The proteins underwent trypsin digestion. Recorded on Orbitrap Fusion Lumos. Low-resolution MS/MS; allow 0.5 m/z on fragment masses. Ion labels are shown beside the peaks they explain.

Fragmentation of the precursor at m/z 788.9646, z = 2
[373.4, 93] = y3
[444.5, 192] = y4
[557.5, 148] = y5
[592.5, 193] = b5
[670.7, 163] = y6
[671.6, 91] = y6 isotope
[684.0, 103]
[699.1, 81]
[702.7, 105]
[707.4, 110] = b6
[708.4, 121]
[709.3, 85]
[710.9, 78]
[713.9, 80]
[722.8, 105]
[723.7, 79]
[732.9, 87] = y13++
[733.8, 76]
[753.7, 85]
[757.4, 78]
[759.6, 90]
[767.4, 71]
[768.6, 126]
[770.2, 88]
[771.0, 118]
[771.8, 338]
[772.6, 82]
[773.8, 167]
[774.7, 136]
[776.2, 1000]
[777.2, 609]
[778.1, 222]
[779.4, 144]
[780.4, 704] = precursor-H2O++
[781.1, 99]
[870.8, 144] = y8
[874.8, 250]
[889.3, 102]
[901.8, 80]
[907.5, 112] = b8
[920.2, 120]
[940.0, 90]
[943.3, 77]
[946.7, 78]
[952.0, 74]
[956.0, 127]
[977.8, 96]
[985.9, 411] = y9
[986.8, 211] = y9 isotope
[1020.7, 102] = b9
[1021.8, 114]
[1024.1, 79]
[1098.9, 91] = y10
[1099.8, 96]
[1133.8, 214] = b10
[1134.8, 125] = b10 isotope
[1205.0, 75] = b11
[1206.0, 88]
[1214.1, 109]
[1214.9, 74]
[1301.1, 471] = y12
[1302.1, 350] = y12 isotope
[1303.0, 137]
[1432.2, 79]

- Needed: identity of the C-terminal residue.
  K = lysine.

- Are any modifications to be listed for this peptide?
  No reportable modification.

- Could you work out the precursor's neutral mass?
  It is 1575.915 Da, since (m/z − 1.00728) × 2 gives that value.

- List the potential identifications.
  #1 LYSDLDSLLLALIK: very strong, 99%

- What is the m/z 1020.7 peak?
  The ion observed at m/z 1020.7 is b9. It represents the first 9 residues (LYSDLDSLL), charge 1+.

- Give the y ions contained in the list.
  y3, y4, y5, y6, y8, y9, y10, y12 and y13.

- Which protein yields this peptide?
  Uncharacterized protein (SELMODRAFT_172829, D8RMX3), residues 265 to 278 (shared; other genes: 1).

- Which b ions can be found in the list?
  b5, b6, b8, b9, b10 and b11.